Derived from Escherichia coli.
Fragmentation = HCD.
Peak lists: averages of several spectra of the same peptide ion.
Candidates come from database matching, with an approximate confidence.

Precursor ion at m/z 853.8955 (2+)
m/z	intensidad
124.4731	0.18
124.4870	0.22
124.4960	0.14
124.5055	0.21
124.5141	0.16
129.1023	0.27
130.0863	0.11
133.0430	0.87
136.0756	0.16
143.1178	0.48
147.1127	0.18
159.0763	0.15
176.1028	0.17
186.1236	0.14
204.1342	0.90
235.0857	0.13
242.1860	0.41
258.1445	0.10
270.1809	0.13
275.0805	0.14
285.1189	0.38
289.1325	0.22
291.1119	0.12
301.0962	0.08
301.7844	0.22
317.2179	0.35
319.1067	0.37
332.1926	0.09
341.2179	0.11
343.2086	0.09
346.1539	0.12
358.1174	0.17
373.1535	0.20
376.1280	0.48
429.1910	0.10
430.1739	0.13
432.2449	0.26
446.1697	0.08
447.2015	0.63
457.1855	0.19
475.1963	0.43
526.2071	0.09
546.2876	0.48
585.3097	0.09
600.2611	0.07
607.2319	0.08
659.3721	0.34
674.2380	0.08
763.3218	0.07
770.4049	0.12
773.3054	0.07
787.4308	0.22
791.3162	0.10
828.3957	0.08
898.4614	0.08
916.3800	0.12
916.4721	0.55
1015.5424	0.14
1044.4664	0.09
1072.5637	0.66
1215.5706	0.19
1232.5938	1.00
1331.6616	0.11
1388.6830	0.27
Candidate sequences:
* TGC[Carbamidomethyl]GVC[Carbamidomethyl]GVEQLNDIGK 0.99
Calculated mass: 1705.7764 Da; Backbone bonds with an ion: 14 of 15; Protein: Sulfur carrier protein FdhD (fdhD, P32177); Location: 119-134; Organism: Escherichia coli; Order not fixed by the main ion series: T1-G2
Labelled peaks:
ion	m/z
y1-H2O	129.10
y1-NH3	130.09
imm(C(cam))	133.04
y1	147.11
b2	159.08
y2-H2O	186.12
y2	204.13
int GC[Carbamidomethyl]G	275.08
a3	291.11
b3-H2O	301.10
y3	317.22
b3	319.11
b4-H2O	358.12
b4	376.13
y4	432.24
int C[Carbamidomethyl]GVE	446.17
a5	447.20
b5-H2O	457.19
b5	475.20
y5	546.29
y6	659.37
b7-H2O	674.24
a8	763.32
y7-NH3	770.40
b8-H2O	773.31
y7	787.43
b8	791.32
y8-H2O	898.46
y8	916.47
y9	1015.54
y10	1072.56
y11-NH3	1215.57
y11	1232.59
y12	1331.66
y13	1388.68